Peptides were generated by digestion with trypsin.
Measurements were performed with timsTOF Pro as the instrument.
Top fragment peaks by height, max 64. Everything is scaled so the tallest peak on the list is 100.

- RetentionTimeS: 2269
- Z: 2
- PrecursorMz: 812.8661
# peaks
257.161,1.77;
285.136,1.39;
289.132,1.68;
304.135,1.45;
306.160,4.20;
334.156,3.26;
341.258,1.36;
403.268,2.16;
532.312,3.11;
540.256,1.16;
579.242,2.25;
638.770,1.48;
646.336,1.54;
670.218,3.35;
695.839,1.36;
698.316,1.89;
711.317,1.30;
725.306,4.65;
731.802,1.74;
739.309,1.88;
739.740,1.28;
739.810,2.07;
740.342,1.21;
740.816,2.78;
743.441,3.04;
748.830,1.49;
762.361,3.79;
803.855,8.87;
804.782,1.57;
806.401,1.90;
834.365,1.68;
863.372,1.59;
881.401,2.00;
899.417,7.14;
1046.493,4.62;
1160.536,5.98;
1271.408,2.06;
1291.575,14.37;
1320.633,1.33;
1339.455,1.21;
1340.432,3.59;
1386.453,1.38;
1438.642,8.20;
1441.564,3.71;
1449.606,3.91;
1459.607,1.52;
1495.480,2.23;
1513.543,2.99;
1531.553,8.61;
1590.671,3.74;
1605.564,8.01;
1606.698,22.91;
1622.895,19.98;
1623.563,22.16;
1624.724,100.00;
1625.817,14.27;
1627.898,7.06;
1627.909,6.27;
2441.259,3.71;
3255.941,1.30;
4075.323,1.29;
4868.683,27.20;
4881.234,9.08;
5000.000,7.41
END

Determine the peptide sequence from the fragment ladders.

For precursor m/z 812.8661 and charge 2+: neutral mass 1623.718 Da.

From a start of water plus a proton (19.018), the y ions read from the C-terminal end:
y ion 403.268: +384.250 = a stretch that the mass alone does not identify
y ion 532.312: +129.044 = E
y ion 762.361: +230.049 = a gap consistent with D + D
y ion 899.417: +137.056 = H
y ion 1046.493: +147.076 = F
y ion 1160.536: +114.043 = N
y ion 1291.575: +131.039 = M
y ion 1438.642: +147.067 = F
Last y ion to whole peptide (MH+): 186.08 = W

b-ion ladder, read starting at the N-terminus, from a single proton (1.007):
b2 334.156: +333.149 = a gap that may be F + W (this step gives no order)
b4 579.242: +245.086 = a gap that may be M + N (this step gives no order)
b6 863.372: +284.130 = a gap that may be F + H (this step gives no order)

These singly charged ions give only part of the sequence: WFMNFH{230.049}E{384.250}.

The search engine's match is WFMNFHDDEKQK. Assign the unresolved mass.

Gap 230.049 -> DD (230.054)
Gap 384.250 -> KQK (384.249)
Whole peptide: calculated 1623.714 Da, measured 1623.718.

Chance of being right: 99%
Identified fragments: {"prec": 1624.724, "y10": 1291.575, "prec-H2O^2": 803.855, "y11": 1438.642, "y7": 899.417, "y9": 1160.536, "y8": 1046.493, "a2": 306.160, "y6": 762.361, "b2": 334.156, "y4": 532.312, "b4": 579.242, "y3": 403.268, "b11^2": 739.810, "y7-H2O": 881.401, "y2-H2O": 257.161, "b6": 863.372, "y11-NH3^2": 711.317}